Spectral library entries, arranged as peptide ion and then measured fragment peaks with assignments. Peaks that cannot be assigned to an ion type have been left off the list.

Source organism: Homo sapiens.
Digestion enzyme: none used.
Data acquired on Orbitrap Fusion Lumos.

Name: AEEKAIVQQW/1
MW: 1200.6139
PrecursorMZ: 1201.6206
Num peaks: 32
173.092 8 a2
185.128 8 AI internal
201.087 19 b2
205.097 10 y1
228.134 9 VQ internal
240.133 30 EK-H2O internal
257.124 8 QQ internal
258.144 17 EK internal
284.196 5 AIV internal
311.171 9 EKA-H2O internal
315.144 8 y2-H2O
329.182 14 EKA internal
330.128 18 b3
333.153 6 y2
341.217 8 IVQ internal
412.291 9 KAIV internal
442.266 6 EKAI internal
443.204 9 y3-H2O
458.223 38 b4
501.265 13 a5
511.249 63 b5-H2O
529.260 100 b5
614.349 22 a6
624.337 6 b6-H2O
642.343 52 b6
713.417 8 a7
723.402 6 b7-H2O
741.414 28 b7
851.459 4 b8-H2O
869.477 9 b8
979.519 7 b9-H2O
997.525 5 b9
Confidence in the match: 0.99

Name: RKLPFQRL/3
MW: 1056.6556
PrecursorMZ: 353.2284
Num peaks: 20
120.081 4 F immonium
132.102 11 y1
191.134 4 b3-NH3^2+
268.177 9 b2-NH3
276.134 4 FQ internal
285.167 3 QR internal
285.203 37 b2
288.203 6 y2
370.292 87 a3
380.276 29 b3-H2O
398.287 45 b3
399.234 10 y3-NH3
416.261 54 y3
467.344 51 a4
495.339 17 b4
546.304 4 y4-NH3
563.330 98 y4
643.357 6 y5-NH3
660.383 100 y5
1057.661 39 prec
Confidence in the match: 0.90

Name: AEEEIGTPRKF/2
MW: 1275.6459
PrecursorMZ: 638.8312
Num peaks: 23
173.092 4 a2
201.087 9 b2
259.092 3 EE internal
330.129 4 b3
372.176 1 EEI internal
409.747 2 y7^2+
431.176 1 a4
459.171 10 b4
465.260 1 y8-H2O^2+
544.259 2 a5
547.333 8 y4
572.256 1 b5
594.306 1 y10-H2O^2+
648.381 4 y5
687.393 1 y6-H2O
705.403 33 y6
818.487 15 y7
947.529 10 y8
1058.562 6 y9-H2O
1076.572 19 y9
1093.560 1 b10-H2O
1205.618 3 y10
1276.652 100 prec
Confidence in the match: 0.99